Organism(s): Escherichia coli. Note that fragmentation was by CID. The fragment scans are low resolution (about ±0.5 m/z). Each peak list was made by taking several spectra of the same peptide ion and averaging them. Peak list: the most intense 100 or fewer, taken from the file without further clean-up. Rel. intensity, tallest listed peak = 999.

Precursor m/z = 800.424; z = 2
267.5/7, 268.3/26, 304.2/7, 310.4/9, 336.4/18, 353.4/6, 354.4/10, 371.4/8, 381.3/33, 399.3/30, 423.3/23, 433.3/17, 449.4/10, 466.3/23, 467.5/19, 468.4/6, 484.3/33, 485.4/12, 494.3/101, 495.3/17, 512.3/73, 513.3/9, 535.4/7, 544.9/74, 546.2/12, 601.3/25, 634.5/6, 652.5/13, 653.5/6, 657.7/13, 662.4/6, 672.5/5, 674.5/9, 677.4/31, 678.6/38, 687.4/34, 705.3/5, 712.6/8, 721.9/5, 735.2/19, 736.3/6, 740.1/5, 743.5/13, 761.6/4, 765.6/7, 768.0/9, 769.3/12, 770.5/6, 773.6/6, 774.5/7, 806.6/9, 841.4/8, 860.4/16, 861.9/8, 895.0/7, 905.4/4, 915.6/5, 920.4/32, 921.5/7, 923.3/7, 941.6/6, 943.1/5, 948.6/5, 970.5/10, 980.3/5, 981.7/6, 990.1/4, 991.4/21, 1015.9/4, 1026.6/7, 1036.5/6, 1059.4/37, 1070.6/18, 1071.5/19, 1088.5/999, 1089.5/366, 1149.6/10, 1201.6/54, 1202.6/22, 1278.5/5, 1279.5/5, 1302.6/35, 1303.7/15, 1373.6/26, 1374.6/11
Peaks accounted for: 677.4 (y5), 920.4 (y7 +NE), 991.4 (y8 +A), 1088.5 (y9 +P), 544.9 (y9^2+), 1201.6 (y10 +L), 601.3 (y10^2+), 1302.6 (y11 +T), 1373.6 (y12 +A), 687.4 (y12^2+), 399.3 (b4), 512.3 (b5 +L), 381.3 (b4-H2O), 494.3 (b5-H2O), 484.3 (a5), 495.3 (b5-H2O 13C), 513.3 (b5 13C), 921.5 (y7 13C), 1089.5 (y9 13C), 1202.6 (y10 13C), 1303.7 (y11 13C), 1374.6 (y12 13C)
Proposed peptide: LLATLPANEMLEER, probability 0.99
Modifications: none
Elemental formula: C69H118N18O23S
Calculated monoisotopic mass: 1598.8338 Da
Matched intensity: 76%
Cleavages seen: 7 of 13
Protein match: Bacteriophage adsorption protein A (nfrA, P31600)